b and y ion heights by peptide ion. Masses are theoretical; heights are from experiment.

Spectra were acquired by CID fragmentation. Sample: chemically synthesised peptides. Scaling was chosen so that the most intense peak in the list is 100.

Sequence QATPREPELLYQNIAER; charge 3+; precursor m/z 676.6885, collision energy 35
893.448 / 100.0 (y7)
730.384 / 81.7 (y6)
602.326 / 66.7 (y5)
914.981 / 63.3 (y15²⁺)
568.309 / 46.7 (b10²⁺)
447.227 / 41.7 (y7²⁺)
375.199 / 40.0 (y3)
649.841 / 36.7 (b11²⁺)
1006.532 / 35.0 (y8)
864.457 / 28.3 (y14²⁺)
503.769 / 26.7 (y8²⁺)
1119.616 / 26.7 (y9)
560.311 / 21.7 (y9²⁺)
713.870 / 21.7 (b12²⁺)
488.283 / 18.3 (y4)
304.162 / 16.7 (y2)
511.767 / 16.7 (b9²⁺)
827.433 / 16.7 (b14²⁺)
862.952 / 16.7 (b15²⁺)
770.891 / 10.0 (b13²⁺)
1022.527 / 10.0 (b9)
1135.611 / 10.0 (b10)
927.473 / 8.3 (b16²⁺)
554.305 / 6.7 (b5)
365.696 / 5.0 (y6²⁺)
909.442 / 5.0 (b8)
200.103 / 3.3 (b2)
301.151 / 3.3 (b3)
455.225 / 3.3 (b8²⁺)
950.500 / 3.3 (y16²⁺)
277.656 / 1.7 (b5²⁺)
1298.674 / 1.7 (b11)

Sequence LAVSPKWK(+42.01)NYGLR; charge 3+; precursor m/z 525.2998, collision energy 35
695.385 / 100.0 (y11²⁺)
645.851 / 29.0 (y10²⁺)
602.335 / 19.0 (y9²⁺)
730.904 / 10.0 (y12²⁺)
185.128 / 9.0 (b2)
284.197 / 3.0 (b3)
371.229 / 3.0 (b4)
476.784 / 3.0 (b8²⁺)
622.331 / 3.0 (y5)
345.224 / 2.0 (y3)
508.288 / 2.0 (y4)
489.761 / 1.0 (y7²⁺)

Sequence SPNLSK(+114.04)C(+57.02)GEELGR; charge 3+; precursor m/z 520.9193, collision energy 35
575.269 / 100.0 (y9²⁺)
688.833 / 81.0 (y11²⁺)
660.331 / 76.0 (y6)
474.267 / 60.0 (y4)
631.812 / 59.0 (y10²⁺)
412.219 / 38.0 (b4)
345.224 / 31.0 (y3)
531.753 / 30.0 (y8²⁺)
410.685 / 27.0 (y7²⁺)
820.362 / 24.0 (y7)
603.310 / 22.0 (y5)
499.251 / 19.0 (b5)
232.140 / 17.0 (y2)
185.092 / 11.0 (b2)
299.135 / 10.0 (b3)
608.767 / 10.0 (b10²⁺)
544.245 / 9.0 (b9²⁺)
693.820 / 9.0 (b12²⁺)
741.389 / 8.0 (b6)
451.213 / 7.0 (b7²⁺)
479.724 / 6.0 (b8²⁺)
665.309 / 6.0 (b11²⁺)
737.359 / 5.0 (y12²⁺)
175.119 / 4.0 (y1)
371.198 / 3.0 (b6²⁺)
901.420 / 3.0 (b7)
302.158 / 2.0 (y5²⁺)
330.669 / 2.0 (y6²⁺)
1062.500 / 1.0 (y8)